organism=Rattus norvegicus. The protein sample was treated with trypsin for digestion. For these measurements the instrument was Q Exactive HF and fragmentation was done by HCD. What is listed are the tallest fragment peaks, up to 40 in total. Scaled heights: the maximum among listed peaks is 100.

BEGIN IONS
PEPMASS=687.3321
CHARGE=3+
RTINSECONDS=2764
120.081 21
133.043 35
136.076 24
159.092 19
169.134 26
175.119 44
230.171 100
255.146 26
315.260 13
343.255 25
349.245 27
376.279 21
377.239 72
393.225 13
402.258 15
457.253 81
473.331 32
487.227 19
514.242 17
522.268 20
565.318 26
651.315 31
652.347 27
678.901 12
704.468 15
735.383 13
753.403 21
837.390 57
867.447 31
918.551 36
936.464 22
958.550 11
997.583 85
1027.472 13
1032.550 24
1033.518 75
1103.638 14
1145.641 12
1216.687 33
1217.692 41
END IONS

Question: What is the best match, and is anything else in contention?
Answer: (tmt)-ATYSTNC(cam)PVWEEAFR (0.99)

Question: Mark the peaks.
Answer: y1 (175.119), y3 (393.225), y4 (522.268), y5 (651.315), y6 (837.390), y7 (936.464), y8 (1033.518), b2 (402.258), b3 (565.318), b4 (652.347), b5 (753.403), b6 (867.447), b7 (1027.472), b5-H2O (735.383), Imm-F (120.081), Imm-C(cam) (133.043), Imm-Y (136.076), Imm-W (159.092), cleaved tag (230.171)